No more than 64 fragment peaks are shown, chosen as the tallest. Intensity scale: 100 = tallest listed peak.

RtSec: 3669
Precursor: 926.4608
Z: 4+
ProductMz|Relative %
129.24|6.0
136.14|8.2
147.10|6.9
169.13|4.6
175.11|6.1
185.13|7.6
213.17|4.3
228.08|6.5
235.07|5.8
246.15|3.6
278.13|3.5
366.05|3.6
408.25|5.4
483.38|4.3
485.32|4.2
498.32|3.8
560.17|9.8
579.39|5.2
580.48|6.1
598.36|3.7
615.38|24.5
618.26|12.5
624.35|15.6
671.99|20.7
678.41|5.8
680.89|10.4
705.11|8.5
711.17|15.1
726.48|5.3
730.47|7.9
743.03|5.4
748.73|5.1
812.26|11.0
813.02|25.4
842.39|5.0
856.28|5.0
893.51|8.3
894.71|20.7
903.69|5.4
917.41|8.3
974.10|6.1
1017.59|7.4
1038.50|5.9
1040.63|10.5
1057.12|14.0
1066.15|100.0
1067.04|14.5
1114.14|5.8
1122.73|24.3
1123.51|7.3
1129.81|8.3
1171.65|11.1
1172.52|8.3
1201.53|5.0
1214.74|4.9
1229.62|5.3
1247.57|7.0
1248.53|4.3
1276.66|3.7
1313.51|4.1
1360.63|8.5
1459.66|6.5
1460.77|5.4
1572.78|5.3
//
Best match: SSAAGAERTAEESLVLPSSGHIFEHTLGSYPISSSK
Match confidence: probable
Mass error: -0.9 ppm | Explained intensity: 53% | Species: Mus musculus
Fragment matches: y(20)++ 1066.15 | y(21)++ 1122.73 | b(14)-H2O++ 671.99 | b(13)++ 624.35 | y(20)+++ 711.17 | y(20)-H2O++ 1057.12 | y(6) 618.26 | b(14)++ 680.89 | y(20)-H2O+++ 705.11 | b(14) 1360.63 | y(32)+++ 1129.81 | imm. Y 136.14 | y(19)++ 1017.59 | b(13) 1247.57 | b(3)-H2O 228.08 | b(15) 1459.66 | y(18)++ 974.10 | b(2) 175.11 | y(1)-H2O 129.24 | y(10) 1038.50 | y(4) 408.25 | b(15) iso1 1460.77 | b(16) 1572.78 | b(13)-H2O 1229.62 | b(13) iso1 1248.53 | y(12) 1276.66 | b(3) 246.15

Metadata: The protease here was trypsin. Peptides were fragmented with HCD and the spectra were recorded on Orbitrap Fusion. The fragment scans are low resolution (about ±0.5 m/z).